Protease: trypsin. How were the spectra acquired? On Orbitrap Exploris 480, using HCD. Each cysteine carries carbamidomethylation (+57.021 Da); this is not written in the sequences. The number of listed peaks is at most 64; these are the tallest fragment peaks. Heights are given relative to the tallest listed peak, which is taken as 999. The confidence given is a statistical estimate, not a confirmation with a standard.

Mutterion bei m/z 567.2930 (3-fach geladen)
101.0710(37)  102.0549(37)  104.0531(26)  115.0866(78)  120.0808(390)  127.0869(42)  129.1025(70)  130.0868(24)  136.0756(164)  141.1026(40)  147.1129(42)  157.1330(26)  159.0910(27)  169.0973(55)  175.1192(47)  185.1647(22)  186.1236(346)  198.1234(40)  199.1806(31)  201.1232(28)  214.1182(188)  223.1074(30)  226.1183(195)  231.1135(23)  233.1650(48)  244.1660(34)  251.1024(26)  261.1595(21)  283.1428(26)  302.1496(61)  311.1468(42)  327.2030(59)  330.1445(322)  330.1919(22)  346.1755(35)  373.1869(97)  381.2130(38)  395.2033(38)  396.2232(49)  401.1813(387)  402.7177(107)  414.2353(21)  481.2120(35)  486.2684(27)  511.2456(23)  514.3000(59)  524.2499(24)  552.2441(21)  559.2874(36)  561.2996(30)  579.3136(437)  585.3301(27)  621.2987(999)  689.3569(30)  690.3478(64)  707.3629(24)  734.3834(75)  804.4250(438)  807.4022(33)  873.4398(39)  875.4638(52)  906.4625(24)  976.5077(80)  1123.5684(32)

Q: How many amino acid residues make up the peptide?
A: 15 residues long.

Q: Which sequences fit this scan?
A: NVLSYFTAPQPTSFK 99%

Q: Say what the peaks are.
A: 101.0710 is imm Q | 120.0808 is imm F | 129.1025 is y1-H2O | 130.0868 is y1-NH3 | 136.0756 is imm Y | 141.1026 is internal AP-CO | 147.1129 is y1 | 169.0973 is internal AP | 186.1236 is a2 | 198.1234 is internal PQ-CO | 201.1232 is internal LS | 214.1182 is b2 | 223.1074 is internal SY-CO | 226.1183 is internal PQ | 251.1024 is internal SY | 327.2030 is b3 | 381.2130 is y3 | 396.2232 is b4-H2O | 402.7177 is y7++ | 414.2353 is b4 | 559.2874 is b5-H2O | 579.3136 is y5 | 689.3569 is y6-H2O | 690.3478 is y6-NH3 | 804.4250 is y7 | 807.4022 is b7-H2O | 875.4638 is y8 | 976.5077 is y9 | 1123.5684 is y10

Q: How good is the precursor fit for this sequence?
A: The m/z should be 567.2945 in theory, so the error is -2.7 ppm.